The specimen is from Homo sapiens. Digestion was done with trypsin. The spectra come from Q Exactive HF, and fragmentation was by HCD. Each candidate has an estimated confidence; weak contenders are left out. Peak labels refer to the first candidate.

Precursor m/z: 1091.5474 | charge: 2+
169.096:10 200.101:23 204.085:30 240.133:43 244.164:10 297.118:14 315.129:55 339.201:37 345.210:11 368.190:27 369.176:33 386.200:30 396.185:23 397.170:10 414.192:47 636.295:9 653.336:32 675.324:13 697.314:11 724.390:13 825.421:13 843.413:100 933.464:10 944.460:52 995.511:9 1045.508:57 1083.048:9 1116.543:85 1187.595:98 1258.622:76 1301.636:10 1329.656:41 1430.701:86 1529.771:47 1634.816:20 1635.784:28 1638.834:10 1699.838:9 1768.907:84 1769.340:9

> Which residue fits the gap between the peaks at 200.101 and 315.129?
The residue mass of aspartate (D) is 115.027, which matches the gap of 115.028.

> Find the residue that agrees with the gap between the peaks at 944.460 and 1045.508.
Taking the difference yields 101.048, in agreement with threonine (T), residue mass 101.048.

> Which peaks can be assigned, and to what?
675.324: y7; 843.413: y9; 944.460: y10; 1045.508: y11; 1116.543: y12; 1187.595: y13; 1258.622: y14; 1329.656: y15; 1430.701: y16; 1529.771: y17; 1768.907: y20; 200.101: b2; 315.129: b3; 414.192: b4; 995.511: b11; 297.118: b3-H2O; 396.185: b4-H2O; 397.170: b4-NH3; 636.295: b7-NH3; 386.200: a4; 1083.048: p-NH3^2+; 169.096: internal-PA; 240.133: internal-PAA; 339.201: internal-VPAA; 369.176: internal-PAAE

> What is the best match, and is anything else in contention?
{"QADVPAAVTAAAATTPAAEDAAAK": "99%"}

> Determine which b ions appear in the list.
b2, b3, b4 and b11.

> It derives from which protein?
Neuromodulin (GAP43, P17677), residues 167 to 190.

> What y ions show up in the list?
y7, y9, y10, y11, y12, y13, y14, y15, y16, y17 and y20.

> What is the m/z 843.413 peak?
m/z 843.413 = y9; the last 9 residues (PAAEDAAAK), charge 1+.